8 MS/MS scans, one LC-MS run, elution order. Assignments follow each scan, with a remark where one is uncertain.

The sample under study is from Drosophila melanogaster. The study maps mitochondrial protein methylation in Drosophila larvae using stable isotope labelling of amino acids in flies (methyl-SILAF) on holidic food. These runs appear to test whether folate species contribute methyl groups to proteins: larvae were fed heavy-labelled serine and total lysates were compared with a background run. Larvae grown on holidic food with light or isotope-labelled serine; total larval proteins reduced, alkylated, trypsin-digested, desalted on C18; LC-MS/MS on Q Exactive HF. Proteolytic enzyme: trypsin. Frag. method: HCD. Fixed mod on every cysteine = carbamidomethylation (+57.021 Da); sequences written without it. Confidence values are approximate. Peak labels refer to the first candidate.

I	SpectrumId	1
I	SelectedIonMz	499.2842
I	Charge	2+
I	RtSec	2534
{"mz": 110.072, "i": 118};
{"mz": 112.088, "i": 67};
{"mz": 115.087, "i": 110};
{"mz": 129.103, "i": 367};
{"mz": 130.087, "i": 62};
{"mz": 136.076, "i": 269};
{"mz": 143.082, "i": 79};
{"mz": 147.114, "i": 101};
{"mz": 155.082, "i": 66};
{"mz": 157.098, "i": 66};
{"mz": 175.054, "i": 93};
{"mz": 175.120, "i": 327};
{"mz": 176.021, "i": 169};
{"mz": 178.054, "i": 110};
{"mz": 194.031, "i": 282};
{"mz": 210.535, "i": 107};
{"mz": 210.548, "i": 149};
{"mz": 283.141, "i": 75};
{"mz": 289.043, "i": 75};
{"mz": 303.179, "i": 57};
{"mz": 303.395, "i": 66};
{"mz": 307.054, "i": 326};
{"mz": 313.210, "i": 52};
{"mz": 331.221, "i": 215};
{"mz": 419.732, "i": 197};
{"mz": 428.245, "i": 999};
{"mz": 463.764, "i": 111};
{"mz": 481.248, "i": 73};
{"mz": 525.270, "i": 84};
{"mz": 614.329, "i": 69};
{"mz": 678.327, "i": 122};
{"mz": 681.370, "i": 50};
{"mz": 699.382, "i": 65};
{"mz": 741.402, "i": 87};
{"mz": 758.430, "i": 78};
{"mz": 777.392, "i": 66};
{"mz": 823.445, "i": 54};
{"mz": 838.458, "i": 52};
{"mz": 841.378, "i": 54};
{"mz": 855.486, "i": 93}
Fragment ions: 175.120 y1; 331.221 y2; 758.430 y7; 855.486 y8; 428.245 y8^2; 463.764 y9^2; 143.082 b2; 823.445 b9; 313.210 y2-18; 741.402 y7-17; 838.458 y8-17; 419.732 y8-17^2; 115.087 a2; 155.082 internal PG; 283.141 internal APGG; 525.270 internal PGGAIE; 112.088 immonium R-17
Likeliest peptide: AAPGGAIERR (very strong)
Elemental formula: C41H72N16O13; Explained intensity: 49%; Protein's organism: Drosophila melanogaster

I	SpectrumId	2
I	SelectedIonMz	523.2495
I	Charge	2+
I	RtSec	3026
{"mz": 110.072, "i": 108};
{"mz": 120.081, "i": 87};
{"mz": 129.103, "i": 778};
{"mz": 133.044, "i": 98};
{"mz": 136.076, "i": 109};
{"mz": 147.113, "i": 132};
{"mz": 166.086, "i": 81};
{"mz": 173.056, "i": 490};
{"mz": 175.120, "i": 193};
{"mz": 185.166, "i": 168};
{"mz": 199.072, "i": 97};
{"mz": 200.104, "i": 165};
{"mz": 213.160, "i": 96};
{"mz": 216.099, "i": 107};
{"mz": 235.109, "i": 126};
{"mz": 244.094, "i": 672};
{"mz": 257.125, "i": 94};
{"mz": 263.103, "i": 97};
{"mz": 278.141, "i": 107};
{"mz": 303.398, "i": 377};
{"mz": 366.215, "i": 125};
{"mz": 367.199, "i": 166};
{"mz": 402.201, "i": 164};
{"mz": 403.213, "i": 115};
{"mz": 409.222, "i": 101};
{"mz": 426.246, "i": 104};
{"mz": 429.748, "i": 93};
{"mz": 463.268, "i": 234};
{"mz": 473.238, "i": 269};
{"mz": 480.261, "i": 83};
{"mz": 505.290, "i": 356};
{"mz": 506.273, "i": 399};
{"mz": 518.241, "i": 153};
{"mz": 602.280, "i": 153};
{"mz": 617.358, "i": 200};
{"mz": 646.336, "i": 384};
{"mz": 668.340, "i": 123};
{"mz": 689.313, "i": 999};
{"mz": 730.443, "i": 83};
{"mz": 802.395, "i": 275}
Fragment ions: 147.113 y1; 402.201 y4; 473.238 y5; 602.280 y6; 689.313 y7; 802.395 y8; 173.056 b2; 244.094 b3; 129.103 y1-18; 216.099 a3
Likeliest peptide: DGAISEASD(-18.01)AK (moderate); or DGAISEAS(-18.01)DAK (very weak)
Same sequence; the site is what is uncertain.
Protein's organism: Drosophila melanogaster

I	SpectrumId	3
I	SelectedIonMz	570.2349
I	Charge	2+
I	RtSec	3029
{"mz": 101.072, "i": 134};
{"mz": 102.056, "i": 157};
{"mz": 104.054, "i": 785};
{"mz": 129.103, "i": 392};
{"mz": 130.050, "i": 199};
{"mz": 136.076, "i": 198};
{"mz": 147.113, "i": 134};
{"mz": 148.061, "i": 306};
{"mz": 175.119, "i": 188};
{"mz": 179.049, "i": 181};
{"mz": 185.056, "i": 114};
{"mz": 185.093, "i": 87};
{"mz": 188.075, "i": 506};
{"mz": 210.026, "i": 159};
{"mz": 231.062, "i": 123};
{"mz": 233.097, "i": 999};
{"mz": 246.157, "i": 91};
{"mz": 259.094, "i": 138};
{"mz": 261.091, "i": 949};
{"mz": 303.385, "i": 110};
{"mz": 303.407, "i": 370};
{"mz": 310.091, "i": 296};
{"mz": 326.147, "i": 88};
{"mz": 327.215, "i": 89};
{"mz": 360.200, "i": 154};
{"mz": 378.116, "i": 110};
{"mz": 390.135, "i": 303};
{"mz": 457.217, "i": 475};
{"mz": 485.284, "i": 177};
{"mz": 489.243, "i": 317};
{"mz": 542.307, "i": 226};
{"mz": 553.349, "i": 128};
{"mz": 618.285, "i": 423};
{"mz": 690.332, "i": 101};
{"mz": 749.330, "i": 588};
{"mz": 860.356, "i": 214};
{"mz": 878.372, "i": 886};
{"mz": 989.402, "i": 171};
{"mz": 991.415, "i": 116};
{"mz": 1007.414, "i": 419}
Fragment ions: 175.119 y1; 246.157 y2; 360.200 y3; 489.243 y4; 618.285 y5; 749.330 y6; 878.372 y7; 1007.414 y8; 261.091 b2; 390.135 b3; 860.356 y7-18; 989.402 y8-18; 233.097 a2; 259.094 internal EE; 102.056 immonium E; 104.054 immonium M
Likeliest peptide: MEEMEENAR via the M+1 peak (very strong)
Elemental formula: C43H71N13O19S2; Explained intensity: 58%; Protein's organism: Drosophila melanogaster

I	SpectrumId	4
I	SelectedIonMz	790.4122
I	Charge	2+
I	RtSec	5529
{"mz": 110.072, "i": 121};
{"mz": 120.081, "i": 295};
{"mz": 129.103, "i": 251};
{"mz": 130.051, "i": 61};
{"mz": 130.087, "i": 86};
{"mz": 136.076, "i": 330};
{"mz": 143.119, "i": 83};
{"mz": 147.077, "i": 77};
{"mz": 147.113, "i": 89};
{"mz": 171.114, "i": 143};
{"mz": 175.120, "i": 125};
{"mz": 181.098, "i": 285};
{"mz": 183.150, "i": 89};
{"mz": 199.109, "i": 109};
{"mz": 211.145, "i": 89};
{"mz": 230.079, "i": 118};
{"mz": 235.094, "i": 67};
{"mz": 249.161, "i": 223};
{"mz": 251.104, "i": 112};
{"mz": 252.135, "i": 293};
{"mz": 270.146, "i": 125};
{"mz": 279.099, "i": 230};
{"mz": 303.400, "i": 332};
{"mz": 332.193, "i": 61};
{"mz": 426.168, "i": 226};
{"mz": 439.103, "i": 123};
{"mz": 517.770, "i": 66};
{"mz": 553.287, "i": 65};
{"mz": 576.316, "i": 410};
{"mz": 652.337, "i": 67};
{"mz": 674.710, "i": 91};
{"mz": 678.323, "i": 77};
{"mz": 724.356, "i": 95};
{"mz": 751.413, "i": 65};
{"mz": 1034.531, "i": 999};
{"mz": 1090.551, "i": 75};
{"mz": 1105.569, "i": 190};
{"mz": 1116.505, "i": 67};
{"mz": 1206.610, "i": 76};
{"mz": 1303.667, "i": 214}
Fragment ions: 175.120 y1; 751.413 y6; 1034.531 y9; 517.770 y9^2; 1105.569 y10; 553.287 y10^2; 1206.610 y11; 1303.667 y12; 652.337 y12^2; 249.161 a2; 252.135 internal PTA-18; 270.146 internal PTA; 136.076 immonium Y
Likeliest peptide: YLPTAPGEYQVSVR (strong)
Elemental formula: C72H110N18O22; Explained intensity: 42%

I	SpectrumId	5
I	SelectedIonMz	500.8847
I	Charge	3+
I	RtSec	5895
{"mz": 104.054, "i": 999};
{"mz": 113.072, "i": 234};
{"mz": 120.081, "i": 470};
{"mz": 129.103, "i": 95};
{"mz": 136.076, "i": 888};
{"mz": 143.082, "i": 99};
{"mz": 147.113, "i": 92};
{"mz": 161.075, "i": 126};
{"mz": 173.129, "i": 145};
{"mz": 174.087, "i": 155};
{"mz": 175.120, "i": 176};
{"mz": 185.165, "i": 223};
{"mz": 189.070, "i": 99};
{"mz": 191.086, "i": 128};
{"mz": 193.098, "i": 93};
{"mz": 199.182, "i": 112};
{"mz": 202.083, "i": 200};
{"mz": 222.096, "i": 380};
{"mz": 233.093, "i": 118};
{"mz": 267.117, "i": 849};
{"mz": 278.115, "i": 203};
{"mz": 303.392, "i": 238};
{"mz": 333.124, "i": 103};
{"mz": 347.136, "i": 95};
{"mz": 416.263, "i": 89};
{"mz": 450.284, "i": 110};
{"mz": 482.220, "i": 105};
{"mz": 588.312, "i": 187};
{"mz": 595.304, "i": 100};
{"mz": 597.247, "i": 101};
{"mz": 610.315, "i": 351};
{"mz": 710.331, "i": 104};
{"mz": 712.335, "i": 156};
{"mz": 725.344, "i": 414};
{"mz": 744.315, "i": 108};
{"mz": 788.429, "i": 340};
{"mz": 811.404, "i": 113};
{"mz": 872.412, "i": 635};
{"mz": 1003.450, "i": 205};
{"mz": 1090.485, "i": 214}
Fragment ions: 147.113 y1; 450.284 y3; 610.315 y4; 725.344 y5; 872.412 y6; 1003.450 y7; 1090.485 y8; 129.103 y1-18; 267.117 a2; 174.087 internal NS-28; 202.083 internal NS; 278.115 internal YN; 333.124 internal NSM; 104.054 immonium M; 120.081 immonium F; 136.076 immonium Y
Likeliest peptide: MYNSMFDCFRK via the M+2 peak (very strong)
Elemental formula: C65H95N17O18S3; Explained intensity: 62%; Protein's organism: Drosophila melanogaster

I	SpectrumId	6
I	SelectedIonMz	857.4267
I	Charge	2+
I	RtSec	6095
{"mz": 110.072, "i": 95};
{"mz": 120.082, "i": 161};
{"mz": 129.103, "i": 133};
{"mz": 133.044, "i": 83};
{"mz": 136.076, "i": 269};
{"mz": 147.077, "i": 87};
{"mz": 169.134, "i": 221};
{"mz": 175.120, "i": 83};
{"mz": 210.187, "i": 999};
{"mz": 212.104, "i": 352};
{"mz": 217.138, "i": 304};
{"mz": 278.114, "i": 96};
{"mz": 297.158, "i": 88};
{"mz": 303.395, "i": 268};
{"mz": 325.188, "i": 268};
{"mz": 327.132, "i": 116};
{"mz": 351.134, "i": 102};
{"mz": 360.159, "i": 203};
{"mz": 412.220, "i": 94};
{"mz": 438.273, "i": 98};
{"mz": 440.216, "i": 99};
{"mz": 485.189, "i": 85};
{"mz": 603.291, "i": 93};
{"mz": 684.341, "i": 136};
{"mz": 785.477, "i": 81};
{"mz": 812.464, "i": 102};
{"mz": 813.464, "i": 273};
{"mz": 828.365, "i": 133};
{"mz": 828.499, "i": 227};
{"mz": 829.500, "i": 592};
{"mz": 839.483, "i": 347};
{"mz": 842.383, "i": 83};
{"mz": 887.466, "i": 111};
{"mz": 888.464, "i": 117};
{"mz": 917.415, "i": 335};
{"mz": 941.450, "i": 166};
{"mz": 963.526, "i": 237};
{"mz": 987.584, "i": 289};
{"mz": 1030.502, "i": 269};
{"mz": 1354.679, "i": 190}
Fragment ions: 603.291 y5; 917.415 y8; 1030.502 y9; 1354.679 y12; 360.159 b3; 684.341 b6; 842.383 y7-18; 217.138 a2; 325.188 internal PNI; 327.132 internal DPN; 438.273 internal PNII; 440.216 internal DPNI; 110.072 immonium H; 136.076 immonium Y
Likeliest peptide: IMDPNIIGQEHYNVA (moderate)

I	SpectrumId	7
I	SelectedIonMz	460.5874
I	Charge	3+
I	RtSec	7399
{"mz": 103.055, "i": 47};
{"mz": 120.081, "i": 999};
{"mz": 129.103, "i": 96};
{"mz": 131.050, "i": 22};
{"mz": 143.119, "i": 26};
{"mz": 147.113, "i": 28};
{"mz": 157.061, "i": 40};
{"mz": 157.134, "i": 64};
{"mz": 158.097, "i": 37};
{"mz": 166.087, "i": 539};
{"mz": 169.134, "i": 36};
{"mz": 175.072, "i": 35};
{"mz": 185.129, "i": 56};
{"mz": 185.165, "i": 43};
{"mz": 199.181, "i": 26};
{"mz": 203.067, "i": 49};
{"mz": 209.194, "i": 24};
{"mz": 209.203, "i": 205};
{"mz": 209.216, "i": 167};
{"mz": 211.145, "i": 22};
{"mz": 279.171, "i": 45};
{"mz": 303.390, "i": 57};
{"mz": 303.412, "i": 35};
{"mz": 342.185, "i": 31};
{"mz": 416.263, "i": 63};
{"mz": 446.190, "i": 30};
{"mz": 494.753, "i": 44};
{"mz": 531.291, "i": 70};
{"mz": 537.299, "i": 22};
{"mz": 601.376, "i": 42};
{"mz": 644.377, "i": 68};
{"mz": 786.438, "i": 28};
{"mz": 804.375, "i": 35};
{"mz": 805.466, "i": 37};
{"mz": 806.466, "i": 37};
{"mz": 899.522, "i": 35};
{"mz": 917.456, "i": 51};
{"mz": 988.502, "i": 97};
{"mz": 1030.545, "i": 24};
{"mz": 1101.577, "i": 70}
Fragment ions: nothing assigned
Likeliest peptide: unidentified

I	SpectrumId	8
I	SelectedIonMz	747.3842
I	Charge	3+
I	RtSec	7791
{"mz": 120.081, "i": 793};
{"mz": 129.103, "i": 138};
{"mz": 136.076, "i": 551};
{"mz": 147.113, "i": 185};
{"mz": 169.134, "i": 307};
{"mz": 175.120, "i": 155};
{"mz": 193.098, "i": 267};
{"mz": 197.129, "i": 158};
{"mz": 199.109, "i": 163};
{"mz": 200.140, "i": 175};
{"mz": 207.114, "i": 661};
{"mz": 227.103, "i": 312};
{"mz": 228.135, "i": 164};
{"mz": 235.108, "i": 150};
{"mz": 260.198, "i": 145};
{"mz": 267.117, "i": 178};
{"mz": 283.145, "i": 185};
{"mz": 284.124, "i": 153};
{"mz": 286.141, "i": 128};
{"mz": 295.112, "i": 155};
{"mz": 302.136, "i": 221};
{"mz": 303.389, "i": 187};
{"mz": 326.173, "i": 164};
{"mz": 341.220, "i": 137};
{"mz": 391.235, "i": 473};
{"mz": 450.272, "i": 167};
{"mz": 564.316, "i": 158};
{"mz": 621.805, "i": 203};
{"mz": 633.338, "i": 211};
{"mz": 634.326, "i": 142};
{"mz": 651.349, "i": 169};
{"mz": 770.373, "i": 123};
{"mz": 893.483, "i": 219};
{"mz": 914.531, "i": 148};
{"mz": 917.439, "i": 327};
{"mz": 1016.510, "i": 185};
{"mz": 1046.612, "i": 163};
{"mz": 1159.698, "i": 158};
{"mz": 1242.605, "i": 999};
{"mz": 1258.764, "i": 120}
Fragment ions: 147.113 y1; 260.198 y2; 770.373 y6; 917.439 y7; 1016.510 y8; 1242.605 y10; 621.805 y10^2; 235.108 b2; 129.103 y1-18; 207.114 a2; 326.173 internal PEV; 450.272 internal PVGPV; 564.316 internal PVGPVN; 120.081 immonium F
Likeliest peptide: SFPVGPVNSIPEVFEDEHIK (strong)
Elemental formula: C103H154N24O32; Explained intensity: 45%; Protein's organism: Drosophila melanogaster